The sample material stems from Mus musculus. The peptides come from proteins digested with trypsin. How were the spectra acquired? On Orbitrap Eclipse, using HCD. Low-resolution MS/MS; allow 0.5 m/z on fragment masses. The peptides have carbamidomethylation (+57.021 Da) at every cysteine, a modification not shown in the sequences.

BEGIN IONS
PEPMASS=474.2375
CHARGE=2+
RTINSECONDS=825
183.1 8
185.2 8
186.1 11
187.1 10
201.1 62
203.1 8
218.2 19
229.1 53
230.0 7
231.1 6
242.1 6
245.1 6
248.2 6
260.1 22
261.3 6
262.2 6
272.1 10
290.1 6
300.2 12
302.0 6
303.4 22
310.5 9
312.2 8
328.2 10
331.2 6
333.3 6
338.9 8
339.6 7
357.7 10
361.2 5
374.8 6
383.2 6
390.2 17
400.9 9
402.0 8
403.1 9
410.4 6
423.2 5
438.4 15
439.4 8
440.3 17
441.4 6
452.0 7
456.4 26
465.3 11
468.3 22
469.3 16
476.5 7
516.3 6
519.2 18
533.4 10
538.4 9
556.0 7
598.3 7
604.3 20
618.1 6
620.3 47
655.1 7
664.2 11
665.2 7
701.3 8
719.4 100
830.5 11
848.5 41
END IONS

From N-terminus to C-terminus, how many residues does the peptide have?
The peptide is 9 residues long.

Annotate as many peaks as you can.
218.2 [y2 +AK], 333.3 [y3 +D], 390.2 [y4 +G], 519.2 [y5 +E], 260.1 [y5 2+], 620.3 [y6 +T], 719.4 [y7 +V], 848.5 [y8 +E], 229.1 [b2 +VE], 328.2 [b3 +V], 830.5 [y8-H2O], 201.1 [a2], 300.2 [a3], 465.3 [parent-H2O 2+]

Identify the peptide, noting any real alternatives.
VEVTEGDAK
Conf.: 99%
Could also be: n/a

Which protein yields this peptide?
PHD finger protein 3 (Phf3, B2RQG2), residues 1491 to 1499.

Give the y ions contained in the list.
y2, y3, y4, y5, y6, y7 and y8.